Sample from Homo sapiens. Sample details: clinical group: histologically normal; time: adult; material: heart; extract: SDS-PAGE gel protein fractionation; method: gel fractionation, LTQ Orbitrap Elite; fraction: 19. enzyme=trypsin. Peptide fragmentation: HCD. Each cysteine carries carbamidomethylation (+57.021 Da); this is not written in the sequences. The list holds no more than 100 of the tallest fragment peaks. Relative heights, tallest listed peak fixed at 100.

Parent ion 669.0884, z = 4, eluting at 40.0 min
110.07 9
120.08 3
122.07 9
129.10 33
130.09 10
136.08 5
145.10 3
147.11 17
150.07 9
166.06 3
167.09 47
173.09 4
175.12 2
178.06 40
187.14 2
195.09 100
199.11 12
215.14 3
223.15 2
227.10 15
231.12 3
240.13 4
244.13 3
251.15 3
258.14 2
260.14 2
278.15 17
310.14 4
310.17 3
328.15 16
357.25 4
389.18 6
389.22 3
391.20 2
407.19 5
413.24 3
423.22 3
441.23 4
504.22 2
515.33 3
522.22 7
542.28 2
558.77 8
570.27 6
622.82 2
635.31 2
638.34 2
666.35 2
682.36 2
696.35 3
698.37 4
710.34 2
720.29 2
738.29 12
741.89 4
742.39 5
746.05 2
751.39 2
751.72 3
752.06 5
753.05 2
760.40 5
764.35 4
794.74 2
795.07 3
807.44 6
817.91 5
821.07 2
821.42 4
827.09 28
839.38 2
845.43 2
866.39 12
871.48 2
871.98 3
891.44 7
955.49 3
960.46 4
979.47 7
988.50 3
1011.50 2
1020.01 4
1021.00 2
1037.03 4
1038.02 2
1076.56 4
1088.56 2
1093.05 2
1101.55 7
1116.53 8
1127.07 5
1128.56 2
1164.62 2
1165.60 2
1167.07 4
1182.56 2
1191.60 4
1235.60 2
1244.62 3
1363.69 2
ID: GHPETLEKFDKFKHLKSEDEMK
Certainty: very high, 99%
Mods: none; Monoisotopic mass: 2672.3268 Da; Protein: Myoglobin (MB, P02144); Location: 36-57; Protein's organism: Homo sapiens; Precursor neutral mass: 2672.324 Da
What each peak is: 110.07 (Imm-H), 120.08 (Imm-F), 129.10 (y1-H2O), 130.09 (y1-NH3), 147.11 (y1), 167.09 (a2), 187.14 (int. TL-CO), 195.09 (b2), 199.11 (int. PE-CO), 215.14 (int. TL), 223.15 (int. HL-CO), 227.10 (int. PE), 240.13 (int. EK-H2O), 244.13 (int. DK), 251.15 (int. HL), 258.14 (int. EK), 260.14 (y2-H2O), 278.15 (y2), 310.14 (int. PET-H2O), 328.15 (int. PET), 389.18 (y3-H2O), 391.20 (int. KFD), 407.19 (y3), 441.23 (int. PETL), 504.22 (b5-H2O), 558.77 (y9²⁺), 570.27 (int. PETLE), 622.82 (y10²⁺), 635.31 (b6), 696.35 (y11²⁺), 698.37 (int. PETLEK), 720.29 (y6-H2O), 738.29 (y6), 751.39 (y12-H2O²⁺), 751.72 (y18³⁺), 752.06 (y18³⁺+i), 760.40 (y12²⁺), 764.35 (b7), 794.74 (y19³⁺), 795.07 (y19³⁺+i), 817.91 (y13²⁺), 827.09 (y20³⁺), 866.39 (y7), 891.44 (y14²⁺), 955.49 (y15²⁺), 979.47 (y8), 1011.50 (y16-NH3²⁺), 1020.01 (y16²⁺), 1076.56 (b18²⁺), 1116.53 (y9), 1127.07 (y18²⁺), 1191.60 (y19²⁺), 1244.62 (y10)